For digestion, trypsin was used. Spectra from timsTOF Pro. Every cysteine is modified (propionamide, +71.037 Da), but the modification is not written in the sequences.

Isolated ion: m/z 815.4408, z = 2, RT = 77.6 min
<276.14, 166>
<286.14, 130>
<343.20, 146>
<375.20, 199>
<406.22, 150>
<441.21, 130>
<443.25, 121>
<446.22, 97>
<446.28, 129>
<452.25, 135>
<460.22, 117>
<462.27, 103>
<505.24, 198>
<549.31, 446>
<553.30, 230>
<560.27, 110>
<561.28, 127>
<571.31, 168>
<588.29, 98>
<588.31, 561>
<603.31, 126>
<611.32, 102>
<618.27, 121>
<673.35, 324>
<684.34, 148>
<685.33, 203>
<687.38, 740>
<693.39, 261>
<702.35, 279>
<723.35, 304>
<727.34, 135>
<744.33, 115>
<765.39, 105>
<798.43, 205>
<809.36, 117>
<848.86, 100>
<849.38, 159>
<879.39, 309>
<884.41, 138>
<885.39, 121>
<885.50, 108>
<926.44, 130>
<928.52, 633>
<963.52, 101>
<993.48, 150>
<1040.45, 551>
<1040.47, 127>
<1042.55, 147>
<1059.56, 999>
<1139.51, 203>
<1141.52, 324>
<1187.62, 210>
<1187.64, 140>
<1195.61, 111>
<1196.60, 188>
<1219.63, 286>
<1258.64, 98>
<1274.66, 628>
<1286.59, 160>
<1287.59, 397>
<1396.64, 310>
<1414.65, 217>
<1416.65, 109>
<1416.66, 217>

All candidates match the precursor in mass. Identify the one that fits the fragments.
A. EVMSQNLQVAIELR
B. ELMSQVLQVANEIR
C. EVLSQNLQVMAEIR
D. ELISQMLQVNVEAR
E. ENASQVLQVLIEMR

Final answer: D, ELISQMLQVNVEAR.

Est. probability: 0.99
Assignments: 375.20: y(3), 443.25: b(4), 460.22: internal ISQM, 553.30: b(5)-H2O, 571.31: b(5), 588.31: y(5), 684.34: b(6)-H2O, 685.33: b(6)-NH3, 687.38: y(6), 702.35: b(6), 928.52: y(8), 1042.55: b(9), 1059.56: y(9), 1187.62: y(10), 1274.66: y(11)